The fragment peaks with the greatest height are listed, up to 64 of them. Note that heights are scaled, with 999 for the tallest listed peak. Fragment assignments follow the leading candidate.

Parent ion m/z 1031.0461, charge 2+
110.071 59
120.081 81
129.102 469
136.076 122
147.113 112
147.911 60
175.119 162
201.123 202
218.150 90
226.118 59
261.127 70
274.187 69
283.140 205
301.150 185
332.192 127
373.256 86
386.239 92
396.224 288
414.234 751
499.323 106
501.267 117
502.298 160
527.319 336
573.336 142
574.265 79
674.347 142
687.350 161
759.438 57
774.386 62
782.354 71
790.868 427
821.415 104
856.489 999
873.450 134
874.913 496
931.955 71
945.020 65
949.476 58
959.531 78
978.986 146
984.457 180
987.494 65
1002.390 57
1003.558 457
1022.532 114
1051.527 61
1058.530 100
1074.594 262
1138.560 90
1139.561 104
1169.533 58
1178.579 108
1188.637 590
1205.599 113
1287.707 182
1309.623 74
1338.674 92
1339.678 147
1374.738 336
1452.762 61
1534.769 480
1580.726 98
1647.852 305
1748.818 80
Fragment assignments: y(1) = 175.119, y(2) = 274.187, y(3) = 373.256, y(4) = 502.298, y(5) = 573.336, y(7) = 759.438, y(8) = 856.489, y(9) = 1003.558, y(10) = 1074.594, y(11) = 1188.637, y(12) = 1287.707, y(13) = 1374.738, y(14) = 1534.769, y(15) = 1647.852, y(17)++ = 945.020, b(3) = 301.150, b(4) = 414.234, b(5) = 527.319, b(6) = 687.350, b(7) = 774.386, b(8) = 873.450, b(9) = 987.494, b(10) = 1058.530, b(11) = 1205.599, b(3)-H2O = 283.140, b(4)-H2O = 396.224, a(4) = 386.239, a(5) = 499.323, parent-NH3++ = 1022.532, imm(F) = 120.081
Hits: {"GDKIIC[Carbamidomethyl]SVNAFPSVAEVVR": 0.99}
PTMs: carbamidomethylation on C6
Formula: C90H149N25O28S
Calculated monoisotopic mass: 2060.0725 Da
Backbone bonds with an ion: 16 of 18
Observed mass: 2060.078 Da
Order not fixed by the main ion series: G1-D2, S13-V14
Probably co-isolated: SLIPAPWQNAPHMDSELR, charge 2, m/z 1031.51; its peaks: b(2) = 201.123, y(8) = 984.457, y(10) = 1169.533, y(13) = 1580.726, y(15) = 1748.818

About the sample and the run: Organisms in this study: Sulfurospirillum multivorans and Sulfurospirillum cavolei NBRC 109482. Proteomics of Sulfurospirillum multivorans and Sulfurospirillum cavolei to study fermentative hydrogen production. Cells were grown on pyruvate alone (fermentation) or pyruvate with fumarate as electron acceptor (respiration), and their proteomes were compared to identify the hydrogenase and enzymes involved in fermentation. Sample details: material: cells; extract: crude extract, short SDS gel cleanup. enzyme=trypsin. MS2 spectra: HCD, acquired on Orbitrap Fusion.